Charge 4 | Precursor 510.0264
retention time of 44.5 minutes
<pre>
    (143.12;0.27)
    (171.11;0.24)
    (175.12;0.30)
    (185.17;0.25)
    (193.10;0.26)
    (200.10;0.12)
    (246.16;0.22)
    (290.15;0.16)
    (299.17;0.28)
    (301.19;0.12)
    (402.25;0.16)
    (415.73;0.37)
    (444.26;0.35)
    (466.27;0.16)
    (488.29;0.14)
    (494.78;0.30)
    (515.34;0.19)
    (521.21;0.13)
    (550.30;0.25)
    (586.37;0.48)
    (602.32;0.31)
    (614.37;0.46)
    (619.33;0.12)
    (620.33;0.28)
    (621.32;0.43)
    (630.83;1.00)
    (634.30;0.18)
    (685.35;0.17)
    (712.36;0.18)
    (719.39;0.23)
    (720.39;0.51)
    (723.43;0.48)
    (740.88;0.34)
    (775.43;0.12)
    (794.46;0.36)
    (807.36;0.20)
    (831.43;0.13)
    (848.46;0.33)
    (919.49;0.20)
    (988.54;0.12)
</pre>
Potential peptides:
#1 KIAMLGYGSQGHAHALNLR (99%)
PTMs: none | Calculated mass: 2036.0738 Da | Precursor mass error: +1.3 ppm | Share of listed intensity explained: 57% | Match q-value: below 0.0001 | Protein: Ketol-acid reductoisomerase (NADP(+)) (ilvC, A1B2W3) | Protein's organism: Paracoccus denitrificans | Neutral mass: 2036.076 Da | Residues the ladder does not order: K1-M4, S9-Q10, N17-L18
Labelled peaks:
143.12  internal-LG-CO
171.11  internal-LG
175.12  y1
299.17  b6-NH3 2+
402.25  y3
444.26  b4
466.27  y8 2+
494.78  y9 2+
515.34  y4
550.30  y10-NH3 2+
586.37  y5
602.32  y11 2+
614.37  b6
630.83  y12 2+
712.36  y13 2+
723.43  y6
740.88  y14 2+
794.46  y7
988.54  y9

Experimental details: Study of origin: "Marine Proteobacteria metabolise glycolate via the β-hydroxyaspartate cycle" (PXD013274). The sample originates from Paracoccus denitrificans PD1222. Conditions of this sample: strain: PD1222; material: cells; time: mid-exponential phase; extract: SDS lysate, tryptic peptides (SP3). Enzymatic digestion was performed using trypsin. MS instrument: Q Exactive.